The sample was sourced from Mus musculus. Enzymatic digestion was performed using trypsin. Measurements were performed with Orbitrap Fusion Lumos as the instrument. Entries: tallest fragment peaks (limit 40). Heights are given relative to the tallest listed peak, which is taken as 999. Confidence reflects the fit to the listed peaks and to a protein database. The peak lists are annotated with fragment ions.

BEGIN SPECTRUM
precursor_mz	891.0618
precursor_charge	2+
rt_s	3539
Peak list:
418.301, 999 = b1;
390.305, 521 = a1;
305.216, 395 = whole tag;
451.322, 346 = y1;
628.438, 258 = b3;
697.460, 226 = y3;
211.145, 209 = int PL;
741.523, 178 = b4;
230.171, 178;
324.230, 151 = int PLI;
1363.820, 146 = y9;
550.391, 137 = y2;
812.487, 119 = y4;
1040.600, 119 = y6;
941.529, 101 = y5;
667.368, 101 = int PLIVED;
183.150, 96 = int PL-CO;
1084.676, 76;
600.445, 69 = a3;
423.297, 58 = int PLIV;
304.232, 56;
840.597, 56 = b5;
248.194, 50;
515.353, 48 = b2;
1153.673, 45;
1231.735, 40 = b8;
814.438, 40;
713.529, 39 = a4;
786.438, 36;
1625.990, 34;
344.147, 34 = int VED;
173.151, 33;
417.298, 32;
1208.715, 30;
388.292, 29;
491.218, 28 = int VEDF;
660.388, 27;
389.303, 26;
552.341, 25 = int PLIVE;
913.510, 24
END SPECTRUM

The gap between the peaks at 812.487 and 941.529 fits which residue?
Taking the difference yields 129.042, in agreement with glutamate (E), residue mass 129.043.

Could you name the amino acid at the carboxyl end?
K, that is, lysine.

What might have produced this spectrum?
[TMTpro]-LPLIVEDFVK[TMTpro] [near certain, 99%]

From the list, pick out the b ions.
b1, b2, b3, b4, b5 and b8.

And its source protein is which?
Glutamine amidotransferase-like class 1 domain-containing protein 1 (Gatd1, Q8BFQ8), residues 165 to 174.